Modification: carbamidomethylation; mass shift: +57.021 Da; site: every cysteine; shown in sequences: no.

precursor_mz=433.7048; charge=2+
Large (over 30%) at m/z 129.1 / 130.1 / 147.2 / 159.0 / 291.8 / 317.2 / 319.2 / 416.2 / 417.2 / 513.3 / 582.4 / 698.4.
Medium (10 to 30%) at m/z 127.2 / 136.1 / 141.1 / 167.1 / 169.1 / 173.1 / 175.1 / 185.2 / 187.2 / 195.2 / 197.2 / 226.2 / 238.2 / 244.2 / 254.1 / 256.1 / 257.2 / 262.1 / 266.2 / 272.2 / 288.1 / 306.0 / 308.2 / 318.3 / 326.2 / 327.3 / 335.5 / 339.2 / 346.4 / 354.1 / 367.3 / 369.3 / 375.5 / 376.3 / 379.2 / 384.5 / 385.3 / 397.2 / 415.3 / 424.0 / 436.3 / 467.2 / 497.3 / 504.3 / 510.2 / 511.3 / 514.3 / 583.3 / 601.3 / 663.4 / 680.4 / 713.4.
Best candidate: DAS(+79.97)PVGIK
Match confidence: 99%
Also possible: n/a
Mods: phosphorylation on S3
Mass error: +0.5 ppm
Matched intensity: 39%
Bonds covered: 5 of 7
Protein match: Voltage-dependent calcium channel gamma-2 subunit (CACNG2, Q9Y698)
Protein positions: 251-258
Assigned peaks:
129.1	y1-H2O
147.2	y1
159.0	a2
169.1	b2-H2O
187.2	b2
256.1	b3-H3PO4
291.8	y6-H3PO4++
317.2	y3
354.1	b3
416.2	y4
513.3	y5
514.3	y5 M+1
582.4	y6-H3PO4
583.3	y6-H3PO4 M+1
680.4	y6

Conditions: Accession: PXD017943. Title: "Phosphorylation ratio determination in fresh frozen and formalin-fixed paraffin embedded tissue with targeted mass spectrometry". Sample species: Homo sapiens. Sample details: material: fresh frozen brain tissue; clinical group: normal brain. Tandem mass spectra were obtained on Orbitrap Fusion Lumos. MS2 resolution: low (0.5 m/z tolerance).